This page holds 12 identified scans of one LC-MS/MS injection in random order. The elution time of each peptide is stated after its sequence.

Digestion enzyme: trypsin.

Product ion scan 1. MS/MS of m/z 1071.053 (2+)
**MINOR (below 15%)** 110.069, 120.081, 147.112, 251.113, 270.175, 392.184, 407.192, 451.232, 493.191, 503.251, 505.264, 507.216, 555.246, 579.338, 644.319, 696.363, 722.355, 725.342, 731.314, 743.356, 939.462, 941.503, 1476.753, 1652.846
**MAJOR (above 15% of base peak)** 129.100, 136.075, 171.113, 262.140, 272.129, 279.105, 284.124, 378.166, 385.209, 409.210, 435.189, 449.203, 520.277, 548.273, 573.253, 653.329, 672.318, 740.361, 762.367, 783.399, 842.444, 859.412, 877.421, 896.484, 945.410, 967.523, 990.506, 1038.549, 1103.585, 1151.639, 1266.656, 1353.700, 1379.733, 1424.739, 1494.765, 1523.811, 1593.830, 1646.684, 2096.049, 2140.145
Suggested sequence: LGVDYVDLYLIHSPFFDK (secure)
Peak assignments: 653.329: y5, 1266.656: y10, 877.421: y7, 740.361: y6, 1494.765: y12, 1103.585: y9, 990.506: y8, 385.209: b4, 1379.733: y11, 548.273: b5, 1593.830: y13, 520.277: a5, 136.075: Imm-Y, 762.367: b7, 378.166: int. VDY, 859.412: y7-H2O, 409.210: y3, 262.140: y2, 171.113: b2, 435.189: int. GVDY, 147.112: y1, 505.264: int. DLYL, 392.184: y3-NH3, 1476.753: y12-H2O, 110.069: Imm-H, 493.191: int. DYVD, 722.355: y6-H2O, 120.081: Imm-F
Eluted at 77.3 min

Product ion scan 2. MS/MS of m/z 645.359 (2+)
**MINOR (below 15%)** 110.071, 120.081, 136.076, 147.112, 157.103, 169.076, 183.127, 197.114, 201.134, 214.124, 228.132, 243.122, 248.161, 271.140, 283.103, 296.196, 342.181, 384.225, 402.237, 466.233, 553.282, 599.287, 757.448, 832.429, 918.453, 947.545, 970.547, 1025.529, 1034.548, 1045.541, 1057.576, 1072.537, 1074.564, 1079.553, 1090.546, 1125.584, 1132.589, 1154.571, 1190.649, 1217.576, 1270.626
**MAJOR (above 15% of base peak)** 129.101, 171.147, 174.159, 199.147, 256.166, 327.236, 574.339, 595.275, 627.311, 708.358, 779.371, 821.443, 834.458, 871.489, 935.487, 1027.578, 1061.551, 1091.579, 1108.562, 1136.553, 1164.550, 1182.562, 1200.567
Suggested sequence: VVGVNLIEM[+15.9949]ATK (secure)
Peak assignments: 171.147: a2, 1091.579: y10, 129.101: y1-H2O, 1027.578: y10-CH4SO, 935.487: y8, 256.166: b3, 199.147: b2, 708.358: y6, 871.489: y8-CH4SO, 595.275: y5, 821.443: y7, 466.233: y4, 271.140: int. GVN, 147.112: y1, 757.448: y7-CH4SO, 228.132: int. NL, 384.225: int. GVNL, 918.453: y8-NH3, 402.237: y4-CH4SO, 1034.548: y9, 1190.649: y11, 248.161: y2, 1025.529: b10-NH3
Eluted at 41.5 min

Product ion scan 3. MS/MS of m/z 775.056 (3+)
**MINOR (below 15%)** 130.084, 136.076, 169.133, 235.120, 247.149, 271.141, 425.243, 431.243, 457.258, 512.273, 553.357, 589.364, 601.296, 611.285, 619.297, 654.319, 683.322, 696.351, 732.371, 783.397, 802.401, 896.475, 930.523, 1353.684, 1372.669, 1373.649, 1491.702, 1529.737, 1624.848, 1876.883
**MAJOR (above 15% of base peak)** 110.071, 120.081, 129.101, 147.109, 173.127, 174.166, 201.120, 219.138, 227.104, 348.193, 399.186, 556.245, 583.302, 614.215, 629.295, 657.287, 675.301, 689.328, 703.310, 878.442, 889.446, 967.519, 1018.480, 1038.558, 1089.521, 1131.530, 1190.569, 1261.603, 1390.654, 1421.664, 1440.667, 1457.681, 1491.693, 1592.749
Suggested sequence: SIFVGNITTEATAESLEEHFK (secure)
Peak assignments: 173.127: a2, 120.081: Imm-F, 201.120: b2, 129.101: y1-H2O, 1261.603: y11, 1190.569: y10, 1592.749: y14, 1089.521: y9, 889.446: y7, 1018.480: y8, 1390.654: y12, 348.193: b3, 110.071: Imm-H, 1491.693: y13, 689.328: y5, 1373.649: y12-NH3, 601.296: b6-NH3, 130.084: y1-NH3, 431.243: y3, 271.141: int. VGN, 1876.883: y17, 802.401: y6
Eluted at 54.2 min

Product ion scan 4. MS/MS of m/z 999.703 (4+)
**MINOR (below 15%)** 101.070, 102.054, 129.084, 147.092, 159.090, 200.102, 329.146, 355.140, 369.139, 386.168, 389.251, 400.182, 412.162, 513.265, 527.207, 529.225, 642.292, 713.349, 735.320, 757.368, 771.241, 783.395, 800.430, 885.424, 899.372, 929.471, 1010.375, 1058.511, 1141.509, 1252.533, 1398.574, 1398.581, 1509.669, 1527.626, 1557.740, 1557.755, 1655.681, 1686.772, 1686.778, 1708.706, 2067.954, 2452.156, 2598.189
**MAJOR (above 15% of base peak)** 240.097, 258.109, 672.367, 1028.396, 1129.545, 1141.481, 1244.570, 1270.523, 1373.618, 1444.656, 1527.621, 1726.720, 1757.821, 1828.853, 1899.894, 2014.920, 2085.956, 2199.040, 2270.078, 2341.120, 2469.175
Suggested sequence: [-17.0265]-QGWGDDEKELEQEQAAIADAAAELAEDAEEQPADNKK (secure)
Peak assignments: 2085.956: y20, 2270.078: y22, 1726.720: b15, 2199.040: y21, 1270.523: b11, 2341.120: y23, 1141.481: b10, 672.367: y6, 2014.920: y19, 1028.396: b9, 1527.621: b13, 1444.656: y13, 258.109: int. EQ, 1757.821: y16, 1899.894: y18, 240.097: int. EQ-H2O, 1129.545: y10, 1828.853: y17, 1244.570: y11, 2469.175: y24, 1373.618: y12, 101.070: Imm-Q, 2452.156: y24-NH3, 1557.740: y14, 1708.706: b15-H2O, 386.168: int. QEQ, 783.395: y7-NH3, 389.251: y3, 329.146: int. EQA, 929.471: y8, 102.054: Imm-E, 1686.778: y15, 159.090: Imm-W, 1058.511: y9, 355.140: b3, 412.162: b4, 800.430: y7, 400.182: int. EQAA, 2067.954: y20-H2O, 757.368: y22+++, 1655.681: b14, 200.102: int. QA, 1398.581: b12
Eluted at 83.9 min

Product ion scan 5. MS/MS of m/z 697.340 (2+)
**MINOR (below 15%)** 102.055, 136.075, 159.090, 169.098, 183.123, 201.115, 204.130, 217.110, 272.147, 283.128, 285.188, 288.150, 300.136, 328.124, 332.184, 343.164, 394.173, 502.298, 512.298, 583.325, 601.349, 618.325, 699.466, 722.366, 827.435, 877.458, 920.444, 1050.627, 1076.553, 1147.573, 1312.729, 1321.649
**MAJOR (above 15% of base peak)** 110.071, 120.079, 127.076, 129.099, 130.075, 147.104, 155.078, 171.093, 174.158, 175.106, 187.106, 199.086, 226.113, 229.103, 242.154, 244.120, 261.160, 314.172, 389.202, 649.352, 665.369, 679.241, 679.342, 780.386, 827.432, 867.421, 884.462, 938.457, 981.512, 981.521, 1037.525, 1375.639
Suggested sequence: GNGQVASDYLGAGGK (secure)
Peak assignments: 938.457: y10, 867.421: y9, 1037.525: y11, 187.106: y2-NH3, 665.369: y7, 780.386: y8, 261.160: y3, 136.075: Imm-Y, 502.298: y6, 1147.573: y12-H2O, 920.444: y10-H2O, 204.130: y2
Eluted at 12.6 min

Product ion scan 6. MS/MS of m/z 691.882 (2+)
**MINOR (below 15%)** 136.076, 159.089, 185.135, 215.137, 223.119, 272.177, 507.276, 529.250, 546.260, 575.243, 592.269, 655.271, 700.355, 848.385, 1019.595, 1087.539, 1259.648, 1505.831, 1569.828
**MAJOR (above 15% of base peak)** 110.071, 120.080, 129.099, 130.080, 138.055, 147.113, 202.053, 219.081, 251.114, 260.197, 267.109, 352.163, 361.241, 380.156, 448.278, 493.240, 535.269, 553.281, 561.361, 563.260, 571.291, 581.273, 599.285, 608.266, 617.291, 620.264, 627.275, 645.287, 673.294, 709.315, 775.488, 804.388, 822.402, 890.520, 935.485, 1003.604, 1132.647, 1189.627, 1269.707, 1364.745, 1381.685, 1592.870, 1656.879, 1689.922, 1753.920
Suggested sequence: [+42.0106]-AHEIDTILSTLK (secure)
Peak assignments: 110.071: Imm-H, 251.114: b2, 380.156: b3, 1003.604: y9, 1132.647: y10, 1269.707: y11, 890.520: y8, 709.315: b6, 804.388: b7-H2O, 553.281: b10-H2O++, 147.113: y1, 822.402: b7, 608.266: b5, 448.278: y4, 935.485: b8, 493.240: b4, 260.197: y2, 352.163: a3, 561.361: y5, 775.488: y7, 361.241: y3, 267.109: int. HE, 223.119: a2, 215.137: int. TI
Eluted at 69.4 min

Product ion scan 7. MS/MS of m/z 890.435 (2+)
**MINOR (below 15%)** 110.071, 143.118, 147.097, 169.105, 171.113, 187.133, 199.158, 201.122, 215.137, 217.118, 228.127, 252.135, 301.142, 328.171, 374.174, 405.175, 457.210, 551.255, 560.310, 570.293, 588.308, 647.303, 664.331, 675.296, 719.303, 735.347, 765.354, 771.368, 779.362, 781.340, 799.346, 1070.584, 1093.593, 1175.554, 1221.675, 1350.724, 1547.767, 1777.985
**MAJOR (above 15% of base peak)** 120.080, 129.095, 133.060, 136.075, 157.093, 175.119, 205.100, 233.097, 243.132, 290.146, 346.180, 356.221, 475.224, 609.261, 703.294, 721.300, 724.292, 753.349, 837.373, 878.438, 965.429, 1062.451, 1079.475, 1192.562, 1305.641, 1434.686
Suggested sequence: TMLELLNQLDGFDDR (secure)
Peak assignments: 1079.475: y9, 1192.562: y10, 609.261: y5, 233.097: b2, 1305.641: y11, 837.373: y7, 205.100: a2, 724.292: y6, 290.146: y2, 965.429: y8, 243.132: int. LE, 1434.686: y12, 475.224: b4, 175.119: y1, 120.080: Imm-F, 346.180: b3, 356.221: int. LEL, 1062.451: y9-NH3, 588.308: b5, 457.210: b4-H2O, 1547.767: y13, 570.293: b5-H2O, 328.171: b3-H2O, 405.175: y3, 374.174: int. MLE, 560.310: a5
Eluted at 79.8 min

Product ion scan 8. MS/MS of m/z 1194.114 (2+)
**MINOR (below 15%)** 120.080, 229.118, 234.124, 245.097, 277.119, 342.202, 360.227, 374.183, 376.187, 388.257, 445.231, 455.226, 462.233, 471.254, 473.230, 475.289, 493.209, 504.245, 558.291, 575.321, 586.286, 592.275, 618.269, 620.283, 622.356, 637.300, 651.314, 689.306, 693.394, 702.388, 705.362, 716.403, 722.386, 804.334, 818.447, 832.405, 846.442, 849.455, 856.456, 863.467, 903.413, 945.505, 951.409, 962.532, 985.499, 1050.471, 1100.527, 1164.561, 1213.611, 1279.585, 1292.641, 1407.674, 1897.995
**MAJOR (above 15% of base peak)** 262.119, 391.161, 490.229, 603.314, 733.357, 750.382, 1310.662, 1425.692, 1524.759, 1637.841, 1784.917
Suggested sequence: NFEVLFLVDPIDEYAFSQLK (secure)
Peak assignments: 1310.662: y11, 1425.692: y12, 1524.759: y13, 391.161: b3, 490.229: b4, 262.119: b2, 1637.841: y14, 603.314: b5, 750.382: b6, 1784.917: y15, 733.357: b6-NH3, 693.394: y6, 475.289: y4, 622.356: y5, 863.467: b7, 985.499: y8, 846.442: b7-NH3, 1100.527: y9, 234.124: a2, 586.286: b5-NH3, 1897.995: y16, 856.456: y7, 376.187: int. FEV, 962.532: b8, 722.386: a6, 575.321: a5, 120.080: Imm-F, 1407.674: y12-H2O, 945.505: b8-NH3, 277.119: int. FE, 342.202: int. EVL, 1213.611: y10, 360.227: int. VLF, 388.257: y3, 462.233: a4, 229.118: int. EV
Eluted at 85.5 min

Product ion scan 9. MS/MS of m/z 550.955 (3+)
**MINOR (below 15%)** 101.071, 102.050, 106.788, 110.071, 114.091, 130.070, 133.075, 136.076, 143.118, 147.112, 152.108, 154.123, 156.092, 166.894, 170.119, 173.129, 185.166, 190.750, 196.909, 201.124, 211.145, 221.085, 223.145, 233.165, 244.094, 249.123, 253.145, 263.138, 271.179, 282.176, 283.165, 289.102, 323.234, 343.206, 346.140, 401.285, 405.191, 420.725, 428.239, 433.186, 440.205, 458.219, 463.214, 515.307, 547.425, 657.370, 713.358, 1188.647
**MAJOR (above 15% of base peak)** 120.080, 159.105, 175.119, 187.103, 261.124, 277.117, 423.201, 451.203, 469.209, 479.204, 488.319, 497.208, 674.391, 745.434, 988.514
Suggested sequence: SVFESLDQAWSLLR (secure)
Peak assignments: 674.391: y5, 488.319: y4, 120.080: Imm-F, 745.434: y6, 988.514: y8, 175.119: y1, 1188.647: y10, 101.071: Imm-Q, 657.370: y5-NH3, 401.285: y3, 271.179: y2-NH3, 463.214: b4, 428.239: y7-H2O++
Eluted at 84.2 min

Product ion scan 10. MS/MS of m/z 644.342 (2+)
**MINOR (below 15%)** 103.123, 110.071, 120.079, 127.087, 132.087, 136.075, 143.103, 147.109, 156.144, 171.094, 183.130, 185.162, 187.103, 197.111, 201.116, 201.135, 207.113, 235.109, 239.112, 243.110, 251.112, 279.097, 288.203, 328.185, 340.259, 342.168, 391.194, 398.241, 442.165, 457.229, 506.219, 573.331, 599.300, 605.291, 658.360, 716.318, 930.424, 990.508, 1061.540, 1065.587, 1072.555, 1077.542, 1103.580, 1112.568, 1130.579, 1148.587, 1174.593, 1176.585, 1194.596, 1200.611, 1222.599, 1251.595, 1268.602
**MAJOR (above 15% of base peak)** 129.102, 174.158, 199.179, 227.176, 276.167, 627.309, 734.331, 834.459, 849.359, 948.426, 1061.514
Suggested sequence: ILIVDEVDDTR (secure)
Peak assignments: 948.426: y8, 1061.514: y9, 849.359: y7, 227.176: b2, 199.179: a2, 276.167: y2, 734.331: y6, 605.291: y5, 1174.593: y10, 340.259: b3, 391.194: y3, 506.219: y4, 716.318: y6-H2O, 457.229: int. IVDE, 328.185: int. IVD, 930.424: y8-H2O
Eluted at 38.1 min

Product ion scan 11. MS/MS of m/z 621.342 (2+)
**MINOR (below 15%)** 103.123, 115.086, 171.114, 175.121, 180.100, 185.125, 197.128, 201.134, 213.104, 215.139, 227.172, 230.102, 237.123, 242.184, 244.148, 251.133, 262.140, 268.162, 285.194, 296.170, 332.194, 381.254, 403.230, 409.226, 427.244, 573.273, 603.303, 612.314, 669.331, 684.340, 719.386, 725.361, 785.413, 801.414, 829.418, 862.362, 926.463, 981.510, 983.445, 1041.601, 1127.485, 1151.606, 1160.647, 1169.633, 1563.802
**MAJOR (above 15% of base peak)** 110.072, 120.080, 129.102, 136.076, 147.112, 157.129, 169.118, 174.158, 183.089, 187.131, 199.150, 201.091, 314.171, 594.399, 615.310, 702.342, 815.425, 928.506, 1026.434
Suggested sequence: EAIIISPDAGGAK (secure)
Peak assignments: 129.102: y1-H2O, 815.425: y9, 702.342: y8, 928.506: y10, 615.310: y7, 314.171: b3, 147.112: y1, 403.230: y5, 332.194: y4, 1041.601: y11
Eluted at 21.2 min

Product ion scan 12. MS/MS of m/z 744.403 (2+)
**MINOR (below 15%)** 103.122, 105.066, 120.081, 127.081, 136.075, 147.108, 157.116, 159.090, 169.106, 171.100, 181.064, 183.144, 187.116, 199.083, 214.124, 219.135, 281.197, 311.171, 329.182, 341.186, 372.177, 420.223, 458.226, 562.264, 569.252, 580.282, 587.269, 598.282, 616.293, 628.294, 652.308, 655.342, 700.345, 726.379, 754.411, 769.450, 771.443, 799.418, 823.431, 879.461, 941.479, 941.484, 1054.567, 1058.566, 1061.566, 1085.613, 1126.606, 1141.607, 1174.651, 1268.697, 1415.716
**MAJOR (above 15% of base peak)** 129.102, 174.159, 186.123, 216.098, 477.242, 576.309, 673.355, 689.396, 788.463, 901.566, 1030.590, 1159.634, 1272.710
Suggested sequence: SQIEEIVLVGGSTR (probable)
Peak assignments: 1272.710: y12, 216.098: b2, 788.463: y8, 1159.634: y11, 689.396: y7, 1030.590: y10, 477.242: y5, 576.309: y6, 587.269: b5, 329.182: b3, 372.177: int. IEE, 700.345: b6, 311.171: b3-H2O, 569.252: b5-H2O, 420.223: y4, 799.418: b7, 771.443: y8-NH3, 458.226: b4
Eluted at 42.8 min